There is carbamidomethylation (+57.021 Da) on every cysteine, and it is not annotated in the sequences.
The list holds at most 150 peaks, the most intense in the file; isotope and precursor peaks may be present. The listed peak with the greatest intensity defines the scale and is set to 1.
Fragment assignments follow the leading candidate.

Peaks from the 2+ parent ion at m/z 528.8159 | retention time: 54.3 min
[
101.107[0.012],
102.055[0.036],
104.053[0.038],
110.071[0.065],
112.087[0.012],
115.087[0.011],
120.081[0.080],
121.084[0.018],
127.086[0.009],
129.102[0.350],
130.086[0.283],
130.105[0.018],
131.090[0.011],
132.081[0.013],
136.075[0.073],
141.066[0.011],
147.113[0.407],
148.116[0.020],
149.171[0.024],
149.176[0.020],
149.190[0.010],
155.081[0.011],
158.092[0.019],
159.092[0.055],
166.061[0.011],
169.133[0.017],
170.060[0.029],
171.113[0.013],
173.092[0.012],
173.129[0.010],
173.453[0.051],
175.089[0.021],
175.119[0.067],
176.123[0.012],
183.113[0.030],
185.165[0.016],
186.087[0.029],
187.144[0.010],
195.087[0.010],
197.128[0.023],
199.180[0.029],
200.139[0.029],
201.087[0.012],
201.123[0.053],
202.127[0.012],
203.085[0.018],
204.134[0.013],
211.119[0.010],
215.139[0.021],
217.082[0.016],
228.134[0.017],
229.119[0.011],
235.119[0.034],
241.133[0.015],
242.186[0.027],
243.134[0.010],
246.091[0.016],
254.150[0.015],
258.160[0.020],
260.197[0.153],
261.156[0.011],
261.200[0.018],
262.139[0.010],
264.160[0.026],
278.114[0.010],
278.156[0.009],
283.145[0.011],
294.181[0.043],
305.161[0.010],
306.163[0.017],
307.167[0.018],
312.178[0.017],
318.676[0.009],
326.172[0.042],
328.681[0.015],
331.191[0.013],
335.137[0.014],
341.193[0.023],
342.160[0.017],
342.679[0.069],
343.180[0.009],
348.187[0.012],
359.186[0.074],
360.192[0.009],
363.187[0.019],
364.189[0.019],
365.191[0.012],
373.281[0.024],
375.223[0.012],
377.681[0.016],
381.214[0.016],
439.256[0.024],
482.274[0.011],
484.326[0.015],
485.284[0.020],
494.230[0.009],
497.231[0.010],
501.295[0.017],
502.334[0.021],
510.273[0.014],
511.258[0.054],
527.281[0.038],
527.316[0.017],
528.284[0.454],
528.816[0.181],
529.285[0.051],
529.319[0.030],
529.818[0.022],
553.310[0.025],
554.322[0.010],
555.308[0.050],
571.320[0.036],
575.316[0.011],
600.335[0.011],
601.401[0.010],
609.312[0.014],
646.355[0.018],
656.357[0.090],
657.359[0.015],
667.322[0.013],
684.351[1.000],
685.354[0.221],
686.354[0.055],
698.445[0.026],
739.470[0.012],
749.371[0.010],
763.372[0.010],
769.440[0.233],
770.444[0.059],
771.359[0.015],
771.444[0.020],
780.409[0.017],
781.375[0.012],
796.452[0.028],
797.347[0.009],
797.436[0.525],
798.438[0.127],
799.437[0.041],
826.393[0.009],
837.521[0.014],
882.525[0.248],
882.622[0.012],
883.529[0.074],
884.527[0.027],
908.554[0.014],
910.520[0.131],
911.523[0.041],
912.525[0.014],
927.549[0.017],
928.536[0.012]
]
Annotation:
101.107: K immonium
102.055: E immonium
104.053: M immonium
112.087: R-NH3 immonium
129.102: y1-H2O
130.086: y1-NH3
130.105: y1-H2O M+1
131.090: y1-NH3 M+1
147.113: y1
148.116: y1 M+1
169.133: internal PV-CO
175.089: a2
197.128: internal PV
201.123: internal VE-CO
202.127: internal VE-CO M+1
203.085: b2
215.139: internal EI-CO
229.119: internal VE
242.186: y2-H2O
243.134: internal EI
260.197: y2
261.200: y2 M+1
278.156: b5++
326.172: internal PVE
331.191: a3
342.160: b3-NH3
342.679: b6++
343.180: b6++ M+1
359.186: b3
360.192: b3 M+1
373.281: y3
439.256: internal PVEI
482.274: internal RPVE
527.316: a5
528.816: precursor++
529.319: precursor++ M+1
529.818: precursor++ M+2
555.308: b5
656.357: a6
657.359: a6 M+1
667.322: b6-NH3
684.351: b6
685.354: b6 M+1
686.354: b6 M+2
698.445: y6
769.440: a7
770.444: a7 M+1
771.444: a7 M+2
780.409: b7-NH3
797.436: b7
837.521: y7-NH3
882.525: a8
883.529: a8 M+1
884.527: a8 M+2
908.554: y8-NH3
910.520: b8
911.523: b8 M+1
912.525: b8 M+2
ID: MARPVEIIK (prob. 50%) or MARPVEILK (prob. 50%)
The I/L forms fit the peaks equally well.
Probably mixed in: EAIVALNSNK, charge 2, m/z 529.80; its peaks: b2 201.087, y2 261.156, y3 348.187, y5 575.316, y6 646.355, b8 798.438

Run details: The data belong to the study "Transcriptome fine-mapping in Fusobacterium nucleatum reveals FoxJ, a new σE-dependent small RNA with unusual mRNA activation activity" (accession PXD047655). The sample was sourced from Fusobacterium nucleatum subsp. nucleatum ATCC 23726. Conditions of this sample: strain: ATCC 23726; material: cells; genome: NZ_CP028109.1. The enzyme used for digestion was trypsin. Fragment spectra were generated by HCD and measured on Orbitrap Fusion.